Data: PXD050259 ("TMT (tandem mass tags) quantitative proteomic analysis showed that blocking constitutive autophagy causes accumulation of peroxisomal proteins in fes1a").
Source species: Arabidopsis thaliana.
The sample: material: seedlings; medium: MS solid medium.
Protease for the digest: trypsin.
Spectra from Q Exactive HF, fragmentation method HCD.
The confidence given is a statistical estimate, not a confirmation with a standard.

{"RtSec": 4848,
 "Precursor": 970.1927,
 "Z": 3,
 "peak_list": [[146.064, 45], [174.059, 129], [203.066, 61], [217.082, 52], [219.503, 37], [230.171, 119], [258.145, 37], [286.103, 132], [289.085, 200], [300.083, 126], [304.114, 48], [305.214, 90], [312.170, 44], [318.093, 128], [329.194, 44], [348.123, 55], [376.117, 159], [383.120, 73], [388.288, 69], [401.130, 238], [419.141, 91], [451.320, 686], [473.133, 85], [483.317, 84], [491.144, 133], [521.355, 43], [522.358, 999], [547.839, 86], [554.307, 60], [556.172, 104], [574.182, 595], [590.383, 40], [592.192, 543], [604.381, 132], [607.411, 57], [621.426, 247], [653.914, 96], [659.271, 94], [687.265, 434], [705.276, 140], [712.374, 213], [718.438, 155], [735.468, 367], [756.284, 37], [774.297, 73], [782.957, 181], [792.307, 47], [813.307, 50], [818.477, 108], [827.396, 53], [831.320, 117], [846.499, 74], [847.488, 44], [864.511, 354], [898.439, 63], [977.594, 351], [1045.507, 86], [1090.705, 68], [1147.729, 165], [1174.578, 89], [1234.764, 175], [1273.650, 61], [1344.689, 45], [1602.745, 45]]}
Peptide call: [TMTpro]-K[TMTpro]IDELVEEAVEFADASPQPGR (prob. 99%)
Modified residues: a TMTpro tag on the N-terminus and a TMTpro tag on K1
Monoisotopic mass: 2907.5475 Da
Explained intensity: 16%
Cleavages seen: 13 of 20
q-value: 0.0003
Neutral mass: 2907.556 Da
Ion assignments: cleaved tag = 305.214, y_3-NH3 = 312.170, y_3 = 329.194, b_3^2 = 483.317, b_4^2 = 547.839, y_5 = 554.307, b_5^2 = 604.381, b_6^2 = 653.914, y_7 = 712.374, b_7^2 = 718.438, b_8^2 = 782.957, b_9^2 = 818.477, y_8 = 827.396, y_9 = 898.439, y_10 = 1045.507, y_15 = 1602.745